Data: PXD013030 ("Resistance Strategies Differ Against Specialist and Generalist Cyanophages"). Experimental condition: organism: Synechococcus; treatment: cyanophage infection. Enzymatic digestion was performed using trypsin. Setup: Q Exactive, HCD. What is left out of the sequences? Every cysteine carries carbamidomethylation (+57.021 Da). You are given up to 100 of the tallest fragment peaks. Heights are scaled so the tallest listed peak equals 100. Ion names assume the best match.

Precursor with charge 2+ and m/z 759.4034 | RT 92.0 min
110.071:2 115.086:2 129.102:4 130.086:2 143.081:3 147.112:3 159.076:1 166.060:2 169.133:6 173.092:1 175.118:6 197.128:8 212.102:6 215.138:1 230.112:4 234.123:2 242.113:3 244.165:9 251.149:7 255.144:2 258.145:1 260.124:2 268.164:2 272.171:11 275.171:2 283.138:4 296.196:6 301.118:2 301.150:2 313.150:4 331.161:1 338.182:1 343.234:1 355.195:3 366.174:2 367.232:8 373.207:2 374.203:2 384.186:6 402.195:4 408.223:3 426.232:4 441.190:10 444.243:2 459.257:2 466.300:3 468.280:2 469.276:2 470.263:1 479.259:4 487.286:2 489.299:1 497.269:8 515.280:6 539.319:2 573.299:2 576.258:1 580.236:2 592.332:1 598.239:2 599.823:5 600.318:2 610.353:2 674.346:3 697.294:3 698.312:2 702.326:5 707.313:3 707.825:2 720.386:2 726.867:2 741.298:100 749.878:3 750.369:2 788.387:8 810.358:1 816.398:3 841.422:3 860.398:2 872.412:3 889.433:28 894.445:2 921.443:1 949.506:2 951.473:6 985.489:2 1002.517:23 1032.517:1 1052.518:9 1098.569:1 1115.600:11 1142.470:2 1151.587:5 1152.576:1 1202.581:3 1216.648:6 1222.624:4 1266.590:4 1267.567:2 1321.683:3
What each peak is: y1-H2O (129.102) | y1-NH3 (130.086) | y1 (147.112) | a2 (169.133) | b2 (197.128) | b3 (296.196) | b4 (367.232) | b5 (466.300) | y6 (592.332) | y8 (720.386) | y10 (894.445) | y11 (951.473) | y12 (1052.518) | y13 (1151.587) | y14 (1222.624) | y15 (1321.683)
Interpretation: PVVAVTGSSGAGTSTVK (probable)
Modified residues: none
Calculated mass: 1516.8097 Da
Matched intensity: 15%
Cleavages seen: 9 of 16
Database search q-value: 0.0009
Measured neutral mass: 1516.792 Da
Peptide ends: one end was not made by the enzyme
Order not fixed by the main ion series: P1-V2, G10-A11, G12-V16